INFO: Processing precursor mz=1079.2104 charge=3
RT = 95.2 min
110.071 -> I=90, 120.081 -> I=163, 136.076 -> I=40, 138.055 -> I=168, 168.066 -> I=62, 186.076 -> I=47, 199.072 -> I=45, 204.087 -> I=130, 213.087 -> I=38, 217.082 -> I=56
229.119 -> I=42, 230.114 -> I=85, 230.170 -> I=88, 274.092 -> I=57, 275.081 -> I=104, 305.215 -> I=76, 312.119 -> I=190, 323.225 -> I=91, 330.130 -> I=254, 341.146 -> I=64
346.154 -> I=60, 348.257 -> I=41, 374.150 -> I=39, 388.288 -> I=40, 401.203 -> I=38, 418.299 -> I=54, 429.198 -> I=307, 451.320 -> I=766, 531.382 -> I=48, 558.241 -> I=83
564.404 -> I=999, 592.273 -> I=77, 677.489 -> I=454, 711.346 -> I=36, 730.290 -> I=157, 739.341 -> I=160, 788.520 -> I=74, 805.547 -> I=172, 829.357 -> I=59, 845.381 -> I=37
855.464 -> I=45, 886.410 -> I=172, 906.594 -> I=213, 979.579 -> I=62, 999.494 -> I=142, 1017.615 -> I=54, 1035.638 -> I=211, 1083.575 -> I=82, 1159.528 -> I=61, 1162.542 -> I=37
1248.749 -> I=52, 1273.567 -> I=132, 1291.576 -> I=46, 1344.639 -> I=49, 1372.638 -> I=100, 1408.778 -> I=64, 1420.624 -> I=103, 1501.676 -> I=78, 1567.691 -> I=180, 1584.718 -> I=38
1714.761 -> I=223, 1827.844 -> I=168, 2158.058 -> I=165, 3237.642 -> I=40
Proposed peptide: [+42.0106]-ASEVEDGVPVHEEFFLC[+57.0215]GGVETQIIK[+304.2071] (prob. 99%)
Elemental formula: C138[13C]7H224N32[15N]2O47S
Theoretical neutral mass: 3234.6079 Da
Precursor error: +0.4 ppm
Matched intensity: 73%
Bonds covered: 18 of 25
Peaks accounted for:
110.071	immonium H
120.081	immonium F
199.072	int(SE-H2O)
217.082	int(SE)
229.119	int(EV)
230.114	int(TQ)
275.081	int(C[+57.0215]GG)
305.215	tag ion
312.119	b3-H2O+
330.130	b3+
374.150	int(C[+57.0215]GGV)
401.203	a4+
429.198	b4+
451.320	y1+
558.241	b5+
564.404	y2+
592.273	int(PVHEE)
677.489	y3+
730.290	b7+
739.341	int(PVHEEF)
788.520	y4-NH3+
805.547	y4+
829.357	b8+
906.594	y5+
1035.638	y6+
1162.542	b11+
1248.749	y9+
1273.567	b12-H2O+
1291.576	b12+
1408.778	y10+
1420.624	b13+
1567.691	b14+
1714.761	b15+
1827.844	b16+

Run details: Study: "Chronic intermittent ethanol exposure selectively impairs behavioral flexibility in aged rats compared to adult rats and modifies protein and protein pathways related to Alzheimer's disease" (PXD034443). Biological source: Rattus norvegicus. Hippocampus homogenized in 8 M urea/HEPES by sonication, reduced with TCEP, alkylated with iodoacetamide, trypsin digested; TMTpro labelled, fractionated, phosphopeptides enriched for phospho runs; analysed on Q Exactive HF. Digestion protease: trypsin. Mass spectrometer: Q Exactive HF.